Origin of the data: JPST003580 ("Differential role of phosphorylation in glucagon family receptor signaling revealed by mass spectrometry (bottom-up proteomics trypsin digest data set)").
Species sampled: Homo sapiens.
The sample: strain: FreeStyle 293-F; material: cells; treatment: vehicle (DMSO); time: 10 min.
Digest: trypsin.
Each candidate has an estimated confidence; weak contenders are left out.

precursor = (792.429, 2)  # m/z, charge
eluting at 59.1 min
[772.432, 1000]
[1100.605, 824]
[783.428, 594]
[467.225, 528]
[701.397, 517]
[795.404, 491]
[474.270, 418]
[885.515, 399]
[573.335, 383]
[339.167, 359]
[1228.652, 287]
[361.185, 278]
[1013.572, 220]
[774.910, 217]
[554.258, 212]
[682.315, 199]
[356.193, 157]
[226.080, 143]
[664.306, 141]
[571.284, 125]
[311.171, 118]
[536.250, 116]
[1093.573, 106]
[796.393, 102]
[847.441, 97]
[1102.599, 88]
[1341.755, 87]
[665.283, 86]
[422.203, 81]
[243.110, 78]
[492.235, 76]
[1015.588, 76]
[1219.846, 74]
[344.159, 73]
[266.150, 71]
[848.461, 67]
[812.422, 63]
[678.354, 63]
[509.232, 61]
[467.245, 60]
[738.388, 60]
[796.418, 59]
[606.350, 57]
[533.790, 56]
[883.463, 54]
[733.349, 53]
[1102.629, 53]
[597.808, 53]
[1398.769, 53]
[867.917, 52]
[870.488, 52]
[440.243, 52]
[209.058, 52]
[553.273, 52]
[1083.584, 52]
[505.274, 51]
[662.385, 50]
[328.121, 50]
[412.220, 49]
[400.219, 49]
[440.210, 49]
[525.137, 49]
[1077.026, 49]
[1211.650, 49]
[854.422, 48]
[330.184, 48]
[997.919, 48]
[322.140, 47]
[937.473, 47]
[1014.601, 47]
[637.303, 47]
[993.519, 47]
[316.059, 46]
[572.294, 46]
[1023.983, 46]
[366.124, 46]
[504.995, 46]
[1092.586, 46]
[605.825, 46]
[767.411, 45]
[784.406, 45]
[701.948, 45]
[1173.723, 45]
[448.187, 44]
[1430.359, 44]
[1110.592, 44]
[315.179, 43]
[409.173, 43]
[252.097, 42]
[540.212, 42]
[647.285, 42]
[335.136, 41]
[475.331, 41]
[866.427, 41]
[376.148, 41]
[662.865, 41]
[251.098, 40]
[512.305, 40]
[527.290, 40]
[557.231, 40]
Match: [+57.0215]-QGLQSQIAQVLEGR
Confidence: very weak
Other candidates: n/a
Neutral mass: 1582.843 Da
Interpreted peaks: b2-NH3 at 226.080, b2 at 243.110, b3-NH3 at 339.167, y3-NH3 at 344.159, b3 at 356.193, y3 at 361.185, int. SQIA at 400.219, b4-NH3 at 467.225, y4 at 474.270, b5-H2O at 553.273, b5-NH3 at 554.258, b5 at 571.284, y5 at 573.335, y11-H2O++ at 605.825, y12-NH3++ at 662.865, b6-NH3 at 682.315, y6 at 701.397, y7 at 772.432, precursor-H2O++ at 783.428, b7-NH3 at 795.404, b7 at 812.422, b8 at 883.463, y8 at 885.515, b9-H2O at 993.519, y9 at 1013.572, y10-NH3 at 1083.584, b10-H2O at 1092.586, b10-NH3 at 1093.573, y10 at 1100.605, b10 at 1110.592, y12 at 1341.755, y13 at 1398.769